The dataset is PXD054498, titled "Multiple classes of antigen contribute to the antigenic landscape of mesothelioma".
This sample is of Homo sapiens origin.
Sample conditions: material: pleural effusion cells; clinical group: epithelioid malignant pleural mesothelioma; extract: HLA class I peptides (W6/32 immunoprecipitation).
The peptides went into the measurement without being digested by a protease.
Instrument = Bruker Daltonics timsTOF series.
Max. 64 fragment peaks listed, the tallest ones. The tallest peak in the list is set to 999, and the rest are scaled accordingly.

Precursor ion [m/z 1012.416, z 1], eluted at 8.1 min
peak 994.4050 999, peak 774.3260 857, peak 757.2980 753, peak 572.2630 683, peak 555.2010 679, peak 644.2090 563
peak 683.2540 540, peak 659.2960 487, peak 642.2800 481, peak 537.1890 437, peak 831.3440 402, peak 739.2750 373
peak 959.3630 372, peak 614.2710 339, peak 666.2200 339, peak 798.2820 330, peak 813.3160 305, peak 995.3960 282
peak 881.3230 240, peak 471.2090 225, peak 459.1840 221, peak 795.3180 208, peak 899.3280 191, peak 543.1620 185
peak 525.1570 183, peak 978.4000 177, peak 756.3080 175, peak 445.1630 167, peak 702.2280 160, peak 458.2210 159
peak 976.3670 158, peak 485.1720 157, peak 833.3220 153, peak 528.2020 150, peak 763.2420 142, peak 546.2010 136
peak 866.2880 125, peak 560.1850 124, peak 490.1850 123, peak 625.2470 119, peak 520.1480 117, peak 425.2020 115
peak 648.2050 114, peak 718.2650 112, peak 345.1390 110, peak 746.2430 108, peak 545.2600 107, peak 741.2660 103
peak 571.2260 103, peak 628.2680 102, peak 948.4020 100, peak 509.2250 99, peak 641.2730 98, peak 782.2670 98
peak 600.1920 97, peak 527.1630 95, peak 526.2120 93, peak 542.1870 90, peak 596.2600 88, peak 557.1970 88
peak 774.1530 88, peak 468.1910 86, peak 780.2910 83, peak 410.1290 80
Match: ITDQNSDGY
Probability: 0.99
Modified residues: none; Cleavages seen: 8 of 8; Protein's organism: Homo sapiens; Neutral mass: 1011.409 Da; Residues whose order the peaks leave open: none
Fragment ions:
peak 994.4050 999 <p-H2O>, peak 774.3260 857 <b7>, peak 757.2980 753 <b7-NH3>, peak 572.2630 683 <b5>, peak 555.2010 679 <y5>, peak 644.2090 563 <none>
peak 683.2540 540 <y6>, peak 659.2960 487 <b6>, peak 642.2800 481 <none>, peak 537.1890 437 <y5-H2O>, peak 831.3440 402 <b8>, peak 739.2750 373 <none>
peak 959.3630 372 <none>, peak 614.2710 339 <none>, peak 666.2200 339 <none>, peak 798.2820 330 <y7>, peak 813.3160 305 <none>, peak 995.3960 282 <p-NH3>
peak 881.3230 240 <y8-H2O>, peak 471.2090 225 <none>, peak 459.1840 221 <int. TDQN>, peak 795.3180 208 <none>, peak 899.3280 191 <y8>, peak 543.1620 185 <none>
peak 525.1570 183 <none>, peak 978.4000 177 <none>, peak 756.3080 175 <b7-H2O>, peak 445.1630 167 <int. DQNS>, peak 702.2280 160 <none>, peak 458.2210 159 <b4>
peak 976.3670 158 <none>, peak 485.1720 157 <none>, peak 833.3220 153 <none>, peak 528.2020 150 <none>, peak 763.2420 142 <none>, peak 546.2010 136 <none>
peak 866.2880 125 <none>, peak 560.1850 124 <none>, peak 490.1850 123 <none>, peak 625.2470 119 <none>, peak 520.1480 117 <none>, peak 425.2020 115 <none>
peak 648.2050 114 <none>, peak 718.2650 112 <none>, peak 345.1390 110 <int. TDQ>, peak 746.2430 108 <none>, peak 545.2600 107 <none>, peak 741.2660 103 <none>
peak 571.2260 103 <none>, peak 628.2680 102 <none>, peak 948.4020 100 <none>, peak 509.2250 99 <none>, peak 641.2730 98 <none>, peak 782.2670 98 <none>
peak 600.1920 97 <none>, peak 527.1630 95 <none>, peak 526.2120 93 <none>, peak 542.1870 90 <none>, peak 596.2600 88 <none>, peak 557.1970 88 <none>
peak 774.1530 88 <none>, peak 468.1910 86 <none>, peak 780.2910 83 <none>, peak 410.1290 80 <none>